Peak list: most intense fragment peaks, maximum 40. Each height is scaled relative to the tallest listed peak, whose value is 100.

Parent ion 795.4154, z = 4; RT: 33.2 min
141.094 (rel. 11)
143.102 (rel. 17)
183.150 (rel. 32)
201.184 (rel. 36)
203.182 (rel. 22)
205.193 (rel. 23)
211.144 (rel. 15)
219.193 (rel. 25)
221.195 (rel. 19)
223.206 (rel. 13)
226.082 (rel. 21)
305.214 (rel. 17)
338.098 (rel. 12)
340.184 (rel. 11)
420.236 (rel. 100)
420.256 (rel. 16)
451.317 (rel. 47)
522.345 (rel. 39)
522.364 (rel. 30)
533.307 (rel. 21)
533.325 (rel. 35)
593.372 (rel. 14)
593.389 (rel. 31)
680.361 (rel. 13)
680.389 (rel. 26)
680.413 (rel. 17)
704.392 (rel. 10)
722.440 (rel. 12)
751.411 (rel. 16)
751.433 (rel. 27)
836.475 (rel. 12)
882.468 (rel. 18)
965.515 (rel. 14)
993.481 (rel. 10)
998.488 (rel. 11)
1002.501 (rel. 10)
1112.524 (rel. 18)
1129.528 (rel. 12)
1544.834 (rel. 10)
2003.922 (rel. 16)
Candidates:
1. (+304.21)-DIFAMDDK(+304.21)SENEPIENEAAK(+304.21) - 0.99
Modifications: an iTRAQ 8-plex tag on the N-terminus, an iTRAQ 8-plex tag on K8 and an iTRAQ 8-plex tag on K20
Precursor error: +1.8 ppm
Cleavages seen: 14 of 19
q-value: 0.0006
Precursor neutral mass: 3177.632 Da
Order not fixed by the main ion series: S9-E12, P13-I14
Matched peaks: {"183.150": "internal PI-CO", "211.144": "internal PI", "305.214": "intact tag", "340.184": "internal EPI", "420.236": "b_1", "451.317": "y_1", "522.364": "y_2", "533.325": "b_2", "593.389": "y_3", "680.389": "b_3", "722.440": "y_4", "751.433": "b_4", "836.475": "y_5", "882.468": "b_5", "965.515": "y_6", "993.481": "b_12-H2O^2+", "1002.501": "b_12^2+", "1112.524": "b_7", "1544.834": "b_8"}

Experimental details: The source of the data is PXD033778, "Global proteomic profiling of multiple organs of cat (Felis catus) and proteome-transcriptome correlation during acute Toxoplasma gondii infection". Species: Felis catus. Sample details: time: 7 days post-infection. The protease used was trypsin. Spectra from TripleTOF 5600.